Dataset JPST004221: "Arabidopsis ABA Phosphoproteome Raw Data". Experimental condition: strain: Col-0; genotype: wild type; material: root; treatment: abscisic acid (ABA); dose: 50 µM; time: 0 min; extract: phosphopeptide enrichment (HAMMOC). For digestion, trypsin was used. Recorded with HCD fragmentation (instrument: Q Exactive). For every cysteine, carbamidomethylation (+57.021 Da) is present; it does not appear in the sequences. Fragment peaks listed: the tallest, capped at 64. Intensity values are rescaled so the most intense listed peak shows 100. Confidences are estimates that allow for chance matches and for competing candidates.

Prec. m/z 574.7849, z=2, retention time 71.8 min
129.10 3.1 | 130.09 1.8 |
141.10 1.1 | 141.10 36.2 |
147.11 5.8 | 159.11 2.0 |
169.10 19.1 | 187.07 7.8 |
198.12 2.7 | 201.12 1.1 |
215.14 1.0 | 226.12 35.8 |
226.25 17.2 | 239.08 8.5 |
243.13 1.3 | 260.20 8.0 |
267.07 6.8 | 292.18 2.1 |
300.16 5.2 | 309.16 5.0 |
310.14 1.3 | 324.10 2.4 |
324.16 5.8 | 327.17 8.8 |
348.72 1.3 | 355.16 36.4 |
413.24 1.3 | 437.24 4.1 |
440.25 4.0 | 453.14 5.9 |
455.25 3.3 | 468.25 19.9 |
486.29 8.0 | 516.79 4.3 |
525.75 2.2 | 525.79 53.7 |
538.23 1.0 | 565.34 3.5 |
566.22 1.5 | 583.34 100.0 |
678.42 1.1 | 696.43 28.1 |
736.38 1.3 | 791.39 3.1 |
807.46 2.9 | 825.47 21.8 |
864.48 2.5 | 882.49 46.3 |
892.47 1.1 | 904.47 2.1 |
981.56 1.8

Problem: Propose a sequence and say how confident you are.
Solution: S[+79.9663]VGELPPELK
Assignment confidence: high, 99%
Not ruled out: n/a

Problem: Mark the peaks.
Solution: 129.10 [y1-H2O], 130.09 [y1-NH3], 147.11 [y1], 169.10 [b2-H3PO4], 187.07 [int(GE)], 215.14 [int(EL-CO)], 226.12 [b3-H3PO4], 239.08 [a2], 243.13 [int(EL)], 260.20 [y2], 267.07 [b2], 292.18 [y5^2], 300.16 [int(GEL)], 324.10 [b3], 324.16 [int(PPE)], 348.72 [y6^2], 355.16 [b4-H3PO4], 413.24 [y7^2], 437.24 [int(ELPP)], 453.14 [b4], 468.25 [b5-H3PO4], 486.29 [y4], 525.79 [precursor-H3PO4^2], 538.23 [a5], 566.22 [b5], 583.34 [y5], 678.42 [y6-H2O], 696.43 [y6], 791.39 [b8-H3PO4], 807.46 [y7-H2O], 825.47 [y7], 864.48 [y8-H2O], 882.49 [y8], 904.47 [b9-H3PO4], 981.56 [y9]

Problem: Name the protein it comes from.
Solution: E3 ubiquitin ligase PQT3-like (At5g47430, B9DFV2), residues 285 to 294 (shared; other genes: 5).

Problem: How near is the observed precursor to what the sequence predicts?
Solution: Theory gives m/z 574.7836; the error is then +2.3 ppm.

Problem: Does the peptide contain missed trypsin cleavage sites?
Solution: No missed cleavages.

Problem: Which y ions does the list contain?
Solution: y1, y2, y4, y5, y6, y7, y8 and y9.